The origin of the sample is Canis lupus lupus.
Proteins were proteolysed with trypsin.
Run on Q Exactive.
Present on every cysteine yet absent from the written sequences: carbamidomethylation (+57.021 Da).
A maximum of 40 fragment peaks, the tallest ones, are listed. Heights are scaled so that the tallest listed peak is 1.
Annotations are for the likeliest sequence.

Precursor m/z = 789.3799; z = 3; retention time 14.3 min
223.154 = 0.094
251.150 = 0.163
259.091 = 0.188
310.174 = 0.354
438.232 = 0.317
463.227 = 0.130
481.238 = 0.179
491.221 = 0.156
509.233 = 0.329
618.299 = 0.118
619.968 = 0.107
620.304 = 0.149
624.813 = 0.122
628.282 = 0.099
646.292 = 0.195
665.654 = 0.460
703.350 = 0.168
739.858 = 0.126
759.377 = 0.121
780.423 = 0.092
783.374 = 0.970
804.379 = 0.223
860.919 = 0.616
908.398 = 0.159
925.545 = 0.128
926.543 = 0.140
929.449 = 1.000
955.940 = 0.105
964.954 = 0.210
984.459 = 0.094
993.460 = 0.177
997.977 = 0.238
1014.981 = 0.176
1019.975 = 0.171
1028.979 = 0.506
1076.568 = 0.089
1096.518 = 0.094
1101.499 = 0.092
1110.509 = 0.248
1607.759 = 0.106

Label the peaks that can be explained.
310.174: y2 +YK; 438.232: y4 +GA; 908.398: y8; 624.813: y11++ +ALR; 739.858: y13++ +TE; 1607.759: y14 +E; 804.379: y14++; 860.919: y15++ +L; 929.449: y16++ +H; 997.977: y17++ +H; 665.654: y17+++; 703.350: y18+++ +L; 259.091: b2 +EE; 509.233: b4 +LH; 646.292: b5 +H; 759.377: b6 +L; 964.954: b16++; 993.460: b17++ +G; 1028.979: b18++ +A; 1110.509: b19++ +Y; 491.221: b4-H2O; 628.282: b5-H2O; 955.940: b16-H2O++; 984.459: b17-H2O++; 1019.975: b18-H2O++; 1101.499: b19-H2O++; 481.238: a4; 618.299: a5; 783.374: p-H2O+++; 223.154: internal LH-CO; 251.150: internal LH

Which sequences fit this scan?
EELHHLETEALRPEEDGAYK
Estimated probability: 0.99